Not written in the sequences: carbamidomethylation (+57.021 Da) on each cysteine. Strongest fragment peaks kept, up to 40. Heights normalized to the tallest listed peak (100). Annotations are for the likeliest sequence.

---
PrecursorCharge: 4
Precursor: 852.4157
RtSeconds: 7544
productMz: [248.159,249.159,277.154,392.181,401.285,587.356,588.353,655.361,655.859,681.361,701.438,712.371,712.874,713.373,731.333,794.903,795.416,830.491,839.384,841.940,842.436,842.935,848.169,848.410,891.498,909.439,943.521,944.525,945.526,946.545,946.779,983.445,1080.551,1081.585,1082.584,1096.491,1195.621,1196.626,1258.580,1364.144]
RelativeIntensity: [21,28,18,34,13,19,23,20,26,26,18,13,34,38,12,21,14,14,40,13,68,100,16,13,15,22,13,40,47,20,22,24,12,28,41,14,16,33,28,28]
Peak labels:
839.384 → y21^3
1258.580 → y21^2
681.361 → b5
909.439 → y23^3
248.159 → y2
848.169 → prec-NH3^4
891.498 → b7
712.371 → b12-NH3^2
Match: KFLYEPLPVESHLDHCMHDHFNAEIVTK
Match confidence: tentative, 60%
Observed mass: 3405.634 Da

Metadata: The sample is from Homo sapiens. Sample conditions: strain: LoVo. Proteolytic enzyme: trypsin. Peptide fragmentation: HCD.